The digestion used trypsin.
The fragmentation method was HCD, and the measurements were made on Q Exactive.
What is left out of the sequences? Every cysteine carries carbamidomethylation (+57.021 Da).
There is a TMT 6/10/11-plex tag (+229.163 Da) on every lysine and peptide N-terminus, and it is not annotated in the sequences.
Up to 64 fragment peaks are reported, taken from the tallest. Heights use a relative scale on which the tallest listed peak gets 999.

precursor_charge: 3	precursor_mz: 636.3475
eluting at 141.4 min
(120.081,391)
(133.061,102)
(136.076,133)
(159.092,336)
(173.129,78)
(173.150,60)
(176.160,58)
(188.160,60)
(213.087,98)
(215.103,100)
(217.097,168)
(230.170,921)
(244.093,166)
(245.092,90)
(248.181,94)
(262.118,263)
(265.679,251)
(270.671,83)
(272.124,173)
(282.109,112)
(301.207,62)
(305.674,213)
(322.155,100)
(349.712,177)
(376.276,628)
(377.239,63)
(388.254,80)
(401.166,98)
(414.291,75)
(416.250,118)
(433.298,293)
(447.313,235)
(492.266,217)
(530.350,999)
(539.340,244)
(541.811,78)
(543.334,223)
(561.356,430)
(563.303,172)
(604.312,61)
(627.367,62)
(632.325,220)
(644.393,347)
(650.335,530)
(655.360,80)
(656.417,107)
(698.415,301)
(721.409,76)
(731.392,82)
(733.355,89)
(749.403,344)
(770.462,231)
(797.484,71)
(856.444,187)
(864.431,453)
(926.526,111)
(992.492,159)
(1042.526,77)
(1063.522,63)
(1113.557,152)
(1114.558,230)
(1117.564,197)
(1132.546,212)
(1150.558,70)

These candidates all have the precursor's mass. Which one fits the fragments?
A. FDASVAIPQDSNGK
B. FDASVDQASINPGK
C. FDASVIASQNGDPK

B - FDASVDQASINPGK. Matches among the b and y ions: 7 for A, 14 for B and 6 for C.

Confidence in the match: almost certain
Fragment assignments: 530.350 = y3, 230.170 = intact tag, 376.276 = y1, 650.335 = b4, 864.431 = b6, 120.081 = imm F, 644.393 = y4, 749.403 = b5, 433.298 = y2, 265.679 = y3^2, 632.325 = b4-18, 492.266 = b2, 1132.546 = b9-18, 563.303 = b3, 244.093 = internal DQ, 992.492 = b7, 215.103 = internal VD, 731.392 = b5-18, 721.409 = a5, 1150.558 = b9, 377.239 = b1, 1063.522 = b8, 627.367 = y4-17